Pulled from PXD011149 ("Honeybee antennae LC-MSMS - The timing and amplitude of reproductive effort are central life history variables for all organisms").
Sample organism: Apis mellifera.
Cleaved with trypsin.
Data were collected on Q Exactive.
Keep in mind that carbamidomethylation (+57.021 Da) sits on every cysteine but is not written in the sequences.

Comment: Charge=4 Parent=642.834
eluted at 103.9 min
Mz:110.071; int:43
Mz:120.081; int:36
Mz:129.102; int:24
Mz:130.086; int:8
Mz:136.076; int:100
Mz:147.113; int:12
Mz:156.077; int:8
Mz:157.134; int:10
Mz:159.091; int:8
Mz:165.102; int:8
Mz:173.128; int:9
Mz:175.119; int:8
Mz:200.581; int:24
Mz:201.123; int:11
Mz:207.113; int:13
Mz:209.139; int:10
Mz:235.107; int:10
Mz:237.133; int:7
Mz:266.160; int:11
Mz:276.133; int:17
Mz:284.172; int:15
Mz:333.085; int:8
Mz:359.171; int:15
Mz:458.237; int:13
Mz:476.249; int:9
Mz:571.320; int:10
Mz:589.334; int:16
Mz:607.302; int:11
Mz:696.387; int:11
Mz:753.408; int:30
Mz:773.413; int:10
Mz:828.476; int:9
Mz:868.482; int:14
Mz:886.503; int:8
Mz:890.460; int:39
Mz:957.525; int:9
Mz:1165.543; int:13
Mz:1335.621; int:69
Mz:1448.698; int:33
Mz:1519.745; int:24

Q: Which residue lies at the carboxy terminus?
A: Lysine, symbol K.

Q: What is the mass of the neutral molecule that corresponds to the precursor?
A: Neutral mass: 2567.307 Da; formula: (m/z − 1.00728) × 4.

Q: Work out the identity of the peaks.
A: 110.071 immonium H, 120.081 immonium F, 129.102 y1-H2O, 130.086 y1-NH3, 136.076 immonium Y, 147.113 y1, 173.128 internal TV-CO, 201.123 internal TV, 207.113 internal YA-CO, 235.107 internal YA, 266.160 y2-H2O, 276.133 b2, 284.172 y2, 333.085 internal GDC, 359.171 b3-H2O, 458.237 b4-H2O, 476.249 b4, 571.320 b5-H2O, 589.334 b5, 696.387 y6, 753.408 y7, 773.413 b7, 868.482 b8-H2O, 886.503 b8, 890.460 y8, 1335.621 y12, 1448.698 y13, 1519.745 y14

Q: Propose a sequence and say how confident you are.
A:
#1 FQTVIPSIYAIGDCIHGPMLAHK: 99%

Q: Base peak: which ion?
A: At m/z 136.076: immonium Y, corresponding to the immonium ion of tyrosine.

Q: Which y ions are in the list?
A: y1, y2, y6, y7, y8, y12, y13 and y14.

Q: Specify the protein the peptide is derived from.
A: Dihydrolipoyl dehydrogenase (551039, A0A7M7R758), residues 341 to 363.

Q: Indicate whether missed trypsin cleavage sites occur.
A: There are none.